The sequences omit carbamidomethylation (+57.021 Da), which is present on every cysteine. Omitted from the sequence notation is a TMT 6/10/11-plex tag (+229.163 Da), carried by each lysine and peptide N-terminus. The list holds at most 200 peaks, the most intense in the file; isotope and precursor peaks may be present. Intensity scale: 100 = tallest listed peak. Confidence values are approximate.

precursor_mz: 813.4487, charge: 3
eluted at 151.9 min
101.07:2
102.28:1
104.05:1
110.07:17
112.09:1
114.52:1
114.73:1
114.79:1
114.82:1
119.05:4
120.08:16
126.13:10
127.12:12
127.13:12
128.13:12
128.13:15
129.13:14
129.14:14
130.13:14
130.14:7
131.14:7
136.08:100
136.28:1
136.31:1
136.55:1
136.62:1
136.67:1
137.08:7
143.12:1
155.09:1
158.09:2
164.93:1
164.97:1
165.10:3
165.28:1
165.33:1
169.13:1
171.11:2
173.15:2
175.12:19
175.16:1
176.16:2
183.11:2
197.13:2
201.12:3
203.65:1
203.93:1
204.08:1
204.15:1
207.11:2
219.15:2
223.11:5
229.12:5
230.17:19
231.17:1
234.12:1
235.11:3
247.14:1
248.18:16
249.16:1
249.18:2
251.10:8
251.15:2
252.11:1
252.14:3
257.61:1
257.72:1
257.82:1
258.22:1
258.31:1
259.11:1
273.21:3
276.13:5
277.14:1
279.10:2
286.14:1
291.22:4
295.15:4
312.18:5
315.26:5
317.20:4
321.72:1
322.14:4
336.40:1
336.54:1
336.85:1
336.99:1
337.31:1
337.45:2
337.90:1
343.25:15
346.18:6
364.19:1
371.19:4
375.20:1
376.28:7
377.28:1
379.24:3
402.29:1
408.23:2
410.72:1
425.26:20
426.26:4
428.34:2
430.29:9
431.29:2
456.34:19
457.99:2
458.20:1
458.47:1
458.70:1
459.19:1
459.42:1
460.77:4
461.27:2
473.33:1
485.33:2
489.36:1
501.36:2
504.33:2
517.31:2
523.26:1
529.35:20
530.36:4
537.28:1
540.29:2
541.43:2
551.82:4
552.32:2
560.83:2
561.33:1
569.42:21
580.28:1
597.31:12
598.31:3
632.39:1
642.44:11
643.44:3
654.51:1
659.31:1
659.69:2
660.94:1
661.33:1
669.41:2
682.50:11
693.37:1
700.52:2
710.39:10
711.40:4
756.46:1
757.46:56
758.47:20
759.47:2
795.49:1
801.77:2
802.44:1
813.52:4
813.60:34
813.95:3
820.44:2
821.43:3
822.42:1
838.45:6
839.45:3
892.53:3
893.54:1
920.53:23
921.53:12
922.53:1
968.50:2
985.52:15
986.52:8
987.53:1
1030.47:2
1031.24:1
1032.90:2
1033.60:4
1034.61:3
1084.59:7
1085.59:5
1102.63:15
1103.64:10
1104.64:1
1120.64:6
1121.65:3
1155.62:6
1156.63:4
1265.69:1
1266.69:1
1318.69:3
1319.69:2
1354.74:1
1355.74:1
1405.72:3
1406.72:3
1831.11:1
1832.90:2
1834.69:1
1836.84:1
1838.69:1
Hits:
1. SLVLDYLSYAVFQLGDLHR [confident]
Modified residues: only the fixed ones
Elemental formula: C111[13C]4H177N26[15N]O31
Precursor mass error: +1.4 ppm
Explained intensity: 72%
Cleavages seen: 18 of 18
From protein: Prolyl 4-hydroxylase subunit alpha-2 (P4ha2, Q60716)
Organism: Mus musculus
Observed mass: 2437.324 Da
Order not shown by the fragments: none
Peak labels: 175.12 y1 | 312.18 y2 | 425.26 y3 | 540.29 y4 | 597.31 y5 | 710.39 y6 | 838.45 y7 | 985.52 y8 | 1084.59 y9 | 1155.62 y10 | 1318.69 y11 | 1405.72 y12 | 317.20 b1 | 430.29 b2 | 529.35 b3 | 642.44 b4 | 757.46 b5 | 920.53 b6 | 1033.60 b7 | 1120.64 b8 | 1354.74 b10 | 158.09 y1-NH3 | 295.15 y2-NH3 | 408.23 y3-NH3 | 523.26 y4-NH3 | 580.28 y5-NH3 | 693.37 y6-NH3 | 820.44 y7-H2O | 821.43 y7-NH3 | 410.72 y7-H2O++ | 968.50 y8-NH3 | 1102.63 b8-H2O | 1265.69 b9-H2O | 402.29 a2 | 501.36 a3 | 892.53 a6 | 143.12 AV-CO internal | 171.11 AV internal | 183.11 LS-H2O internal | 201.12 LS internal | 207.11 YA-CO internal | 219.15 VF-CO internal | 223.11 SY-CO internal | 229.12 LD internal | 235.11 YA internal | 247.14 VF internal | 251.10 SY internal | 251.15 LH internal | 276.13 FQ internal | 279.10 DY internal | 286.14 LGD internal | 322.14 SYA internal | 346.18 YLS-H2O internal | 364.19 YLS internal | 375.20 VFQ internal | 101.07 imm Q | 110.07 imm H | 112.09 imm R-NH3 | 120.08 imm F | 136.08 imm Y | 230.17 whole tag | 126.13 reporter | 127.12 reporter | 127.13 reporter | 128.13 reporter | 128.13 reporter | 129.13 reporter | 129.14 reporter | 130.13 reporter | 130.14 reporter | 131.14 reporter | 231.17 whole tag isotope | 252.11 SY internal isotope | 277.14 FQ internal isotope | 426.26 y3 isotope | 431.29 b2 isotope | 530.36 b3 isotope | 598.31 y5 isotope | 643.44 b4 isotope | 711.40 y6 isotope | 758.47 b5 isotope | 759.47 b5 2nd isotope | 822.42 y7-NH3 isotope | 839.45 y7 isotope | 893.54 a6 isotope | 921.53 b6 isotope | 922.53 b6 2nd isotope | 986.52 y8 isotope | 987.53 y8 2nd isotope | 1034.61 b7 isotope | 1085.59 y9 isotope | 1103.64 b8-H2O isotope | 1104.64 b8-H2O 2nd isotope | 1121.65 b8 isotope | 1156.63 y10 isotope | 1266.69 b9-H2O isotope | 1319.69 y11 isotope | 1355.74 b10 isotope | 1406.72 y12 isotope

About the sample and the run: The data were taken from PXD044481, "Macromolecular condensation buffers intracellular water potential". Source species: Mus musculus. The sample: material: primary lung fibroblasts; tmt channels: control, hypoosmotic, hyperosmotic, low temperature, high temperature (duplicates) mixed in one run. The protease used was trypsin. Acquisition: HCD on Q Exactive.